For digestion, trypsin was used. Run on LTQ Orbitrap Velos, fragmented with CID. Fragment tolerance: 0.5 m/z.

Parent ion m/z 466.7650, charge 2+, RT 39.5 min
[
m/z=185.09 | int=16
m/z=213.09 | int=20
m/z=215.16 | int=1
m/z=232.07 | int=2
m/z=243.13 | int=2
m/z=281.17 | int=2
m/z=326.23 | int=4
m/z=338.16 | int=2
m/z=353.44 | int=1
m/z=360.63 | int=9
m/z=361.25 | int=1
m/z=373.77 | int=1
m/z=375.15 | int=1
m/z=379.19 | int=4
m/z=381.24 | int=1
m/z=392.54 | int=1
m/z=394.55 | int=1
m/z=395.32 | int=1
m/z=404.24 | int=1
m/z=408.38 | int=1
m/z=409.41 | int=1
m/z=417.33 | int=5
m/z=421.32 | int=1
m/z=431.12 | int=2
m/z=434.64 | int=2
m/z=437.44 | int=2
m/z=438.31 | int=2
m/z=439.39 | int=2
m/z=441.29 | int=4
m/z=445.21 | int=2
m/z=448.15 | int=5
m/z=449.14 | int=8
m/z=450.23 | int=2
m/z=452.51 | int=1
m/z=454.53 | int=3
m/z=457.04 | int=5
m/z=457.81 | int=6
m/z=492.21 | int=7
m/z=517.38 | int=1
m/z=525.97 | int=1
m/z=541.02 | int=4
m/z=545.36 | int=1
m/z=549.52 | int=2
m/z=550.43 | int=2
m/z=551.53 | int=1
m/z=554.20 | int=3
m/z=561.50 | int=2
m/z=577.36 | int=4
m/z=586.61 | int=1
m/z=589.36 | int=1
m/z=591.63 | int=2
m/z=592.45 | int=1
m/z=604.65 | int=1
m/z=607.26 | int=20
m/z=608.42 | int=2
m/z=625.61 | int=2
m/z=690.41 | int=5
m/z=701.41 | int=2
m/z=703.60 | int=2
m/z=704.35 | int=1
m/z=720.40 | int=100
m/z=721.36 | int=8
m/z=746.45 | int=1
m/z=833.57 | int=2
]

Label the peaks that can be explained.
{"y2 +GR": 232.07, "y3 +M[Oxidation]": 379.19, "y4 +L": 492.21, "y5 +D": 607.26, "y6 +L": 720.40, "y6 2+": 360.63, "y7 2+ +I": 417.33, "b2 +VI": 213.09, "b3 +L": 326.23, "b4 +D": 441.29, "b5 +L": 554.20, "b6 +M[Oxidation]": 701.41, "a2": 185.09, "parent-H2O 2+": 457.81, "y5 M+1": 608.42, "y6 M+1": 721.36}

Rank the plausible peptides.
VILDLM[Oxidation]GR (prob. 99%)

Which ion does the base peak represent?
The ion y6 accounts for m/z 720.40: the last 6 residues (LDLMGR), charge 1+.

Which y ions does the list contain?
y2, y3, y4, y5, y6 and y7.